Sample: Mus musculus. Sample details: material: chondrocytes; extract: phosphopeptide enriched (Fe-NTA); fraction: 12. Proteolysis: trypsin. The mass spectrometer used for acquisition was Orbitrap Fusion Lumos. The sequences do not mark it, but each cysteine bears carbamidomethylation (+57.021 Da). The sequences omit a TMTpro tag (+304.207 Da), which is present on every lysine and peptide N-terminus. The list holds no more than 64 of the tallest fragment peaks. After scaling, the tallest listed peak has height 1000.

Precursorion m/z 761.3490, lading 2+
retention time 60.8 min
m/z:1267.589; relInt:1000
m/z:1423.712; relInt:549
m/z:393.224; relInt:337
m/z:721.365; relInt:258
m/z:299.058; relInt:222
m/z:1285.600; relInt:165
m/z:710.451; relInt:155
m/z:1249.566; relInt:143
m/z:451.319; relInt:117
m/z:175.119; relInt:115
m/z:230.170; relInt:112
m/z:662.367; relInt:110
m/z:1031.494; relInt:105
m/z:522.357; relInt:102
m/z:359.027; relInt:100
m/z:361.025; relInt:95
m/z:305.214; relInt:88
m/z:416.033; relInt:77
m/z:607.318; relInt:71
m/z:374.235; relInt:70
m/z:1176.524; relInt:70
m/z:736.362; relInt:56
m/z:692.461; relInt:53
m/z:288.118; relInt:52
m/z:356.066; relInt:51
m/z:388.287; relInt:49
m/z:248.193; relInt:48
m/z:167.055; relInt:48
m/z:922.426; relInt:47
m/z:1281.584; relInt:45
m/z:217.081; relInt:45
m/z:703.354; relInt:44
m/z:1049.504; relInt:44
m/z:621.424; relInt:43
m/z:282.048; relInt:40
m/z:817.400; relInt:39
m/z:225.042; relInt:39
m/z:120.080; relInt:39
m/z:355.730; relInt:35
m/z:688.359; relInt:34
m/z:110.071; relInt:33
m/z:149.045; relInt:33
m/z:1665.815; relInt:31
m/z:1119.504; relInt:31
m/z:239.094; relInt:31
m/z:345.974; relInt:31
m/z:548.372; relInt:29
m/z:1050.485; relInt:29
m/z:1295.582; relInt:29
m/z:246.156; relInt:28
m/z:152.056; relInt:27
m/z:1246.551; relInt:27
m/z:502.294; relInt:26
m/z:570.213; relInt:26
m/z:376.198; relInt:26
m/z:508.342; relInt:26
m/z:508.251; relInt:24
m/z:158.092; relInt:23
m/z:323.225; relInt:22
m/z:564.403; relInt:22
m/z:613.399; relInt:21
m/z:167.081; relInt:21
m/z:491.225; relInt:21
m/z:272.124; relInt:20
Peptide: S[Phospho]QGEEVDFAR
Est. probability: 0.99
Chemical formula: C55[13C]7H98N15[15N]2O25P | Calculated mass: 1520.6833 Da | Explained intensity: 20% | Bond coverage: 8 of 9 | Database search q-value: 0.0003 | Precursor neutral mass: 1520.683 Da | Residues whose order the peaks leave open: G3-E4
Peak labels:
imm(F) 120.080
y1-NH3 158.092
y1 175.119
y2 246.156
cleaved tag 305.214
y3-NH3 376.198
y3 393.224
y4-NH3 491.225
b2-H3PO4 502.294
y4 508.251
y5 607.318
b4-H3PO4 688.359
y6 736.362
b5-H3PO4 817.400
y8 922.426
b7-H3PO4 1031.494
y9 1050.485